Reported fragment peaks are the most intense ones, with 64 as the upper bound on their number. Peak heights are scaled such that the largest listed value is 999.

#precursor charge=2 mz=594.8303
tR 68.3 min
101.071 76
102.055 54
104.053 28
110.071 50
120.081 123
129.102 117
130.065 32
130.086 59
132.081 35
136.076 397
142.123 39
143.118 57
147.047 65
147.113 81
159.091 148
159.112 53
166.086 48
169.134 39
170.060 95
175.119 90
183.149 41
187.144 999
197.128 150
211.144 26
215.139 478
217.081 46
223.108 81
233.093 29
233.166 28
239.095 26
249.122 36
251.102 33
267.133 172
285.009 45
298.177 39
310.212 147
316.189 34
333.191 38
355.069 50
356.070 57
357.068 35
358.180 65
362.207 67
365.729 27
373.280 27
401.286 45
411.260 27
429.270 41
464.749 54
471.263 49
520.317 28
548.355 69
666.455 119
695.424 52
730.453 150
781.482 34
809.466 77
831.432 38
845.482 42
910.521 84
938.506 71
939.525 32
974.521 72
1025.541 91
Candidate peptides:
- TLEDPLM(ox)LIK (99%)
Error: -0.9 ppm | Share of listed intensity explained: 48% | Protein's organism: Drosophila melanogaster | Measured neutral mass: 1187.646 Da
Labelled peaks:
101.071 76 = n/a
102.055 54 = Imm-E
104.053 28 = Imm-M
110.071 50 = n/a
120.081 123 = n/a
129.102 117 = y1-H2O
130.065 32 = n/a
130.086 59 = y1-NH3
132.081 35 = n/a
136.076 397 = n/a
142.123 39 = n/a
143.118 57 = n/a
147.047 65 = n/a
147.113 81 = y1
159.091 148 = n/a
159.112 53 = n/a
166.086 48 = n/a
169.134 39 = n/a
170.060 95 = n/a
175.119 90 = n/a
183.149 41 = n/a
187.144 999 = a2
197.128 150 = b2-H2O
211.144 26 = n/a
215.139 478 = b2
217.081 46 = n/a
223.108 81 = n/a
233.093 29 = n/a
233.166 28 = n/a
239.095 26 = n/a
249.122 36 = n/a
251.102 33 = n/a
267.133 172 = n/a
285.009 45 = n/a
298.177 39 = n/a
310.212 147 = n/a
316.189 34 = a3
333.191 38 = n/a
355.069 50 = n/a
356.070 57 = n/a
357.068 35 = n/a
358.180 65 = internal PLM(ox)
362.207 67 = n/a
365.729 27 = y6++
373.280 27 = y3
401.286 45 = n/a
411.260 27 = n/a
429.270 41 = n/a
464.749 54 = n/a
471.263 49 = internal PLM(ox)L
520.317 28 = y4
548.355 69 = n/a
666.455 119 = y6-CH4SO
695.424 52 = n/a
730.453 150 = y6
781.482 34 = y7-CH4SO
809.466 77 = n/a
831.432 38 = n/a
845.482 42 = y7
910.521 84 = y8-CH4SO
938.506 71 = n/a
939.525 32 = n/a
974.521 72 = y8
1025.541 91 = n/a

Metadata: Sample origin: Drosophila melanogaster. The proteins underwent trypsin digestion. Peptides were fragmented with HCD and the spectra were recorded on Q Exactive.